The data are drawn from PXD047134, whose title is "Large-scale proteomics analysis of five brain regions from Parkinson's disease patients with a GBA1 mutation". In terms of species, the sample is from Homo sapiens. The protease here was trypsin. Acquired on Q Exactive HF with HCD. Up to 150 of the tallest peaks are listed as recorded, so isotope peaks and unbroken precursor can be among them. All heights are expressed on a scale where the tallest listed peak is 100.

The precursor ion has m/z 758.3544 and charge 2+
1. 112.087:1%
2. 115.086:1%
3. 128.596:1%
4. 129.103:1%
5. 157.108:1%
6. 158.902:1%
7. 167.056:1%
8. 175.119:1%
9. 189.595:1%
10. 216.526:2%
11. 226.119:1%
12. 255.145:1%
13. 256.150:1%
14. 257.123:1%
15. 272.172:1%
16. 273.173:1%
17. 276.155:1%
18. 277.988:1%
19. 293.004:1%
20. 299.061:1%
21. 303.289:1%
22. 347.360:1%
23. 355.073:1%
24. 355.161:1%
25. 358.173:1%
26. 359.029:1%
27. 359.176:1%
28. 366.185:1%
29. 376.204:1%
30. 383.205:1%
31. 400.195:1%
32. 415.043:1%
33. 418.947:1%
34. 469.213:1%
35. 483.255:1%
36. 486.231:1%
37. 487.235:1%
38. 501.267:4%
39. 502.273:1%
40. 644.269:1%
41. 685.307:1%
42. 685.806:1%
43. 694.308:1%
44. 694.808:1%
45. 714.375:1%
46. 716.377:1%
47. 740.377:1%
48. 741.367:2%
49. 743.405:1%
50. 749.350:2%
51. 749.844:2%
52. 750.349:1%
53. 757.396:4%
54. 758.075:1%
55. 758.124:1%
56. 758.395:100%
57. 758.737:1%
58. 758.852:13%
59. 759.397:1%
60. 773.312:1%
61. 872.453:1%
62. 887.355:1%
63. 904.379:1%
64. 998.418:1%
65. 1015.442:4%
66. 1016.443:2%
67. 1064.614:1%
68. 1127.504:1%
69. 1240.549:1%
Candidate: RNEEDENKPQEK (confidence 99%)
Elemental formula: C60H98N20O26
Error: -1.2 ppm
Bond coverage: 7 of 11
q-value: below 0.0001
Protein's organism: Homo sapiens
Order not fixed by the main ion series: R1-E3, E4-D5, P9-Q10
Peaks accounted for: 112.087 [immonium R-17], 129.103 [y1-18], 226.119 [int. PQ], 276.155 [y2], 355.161 [int. PQE], 400.195 [b3], 483.255 [y4-18], 501.267 [y4], 502.273 [y4 13C], 644.269 [b5], 685.307 [b11^2+], 685.806 [b11^2+ 13C], 743.405 [y6], 749.350 [precursor-18^2+], 749.844 [precursor-17^2+], 750.349 [precursor-17^2+ 13C], 773.312 [b6], 872.453 [y7], 887.355 [b7], 998.418 [b8-17], 1015.442 [b8], 1016.443 [b8 13C], 1240.549 [b10]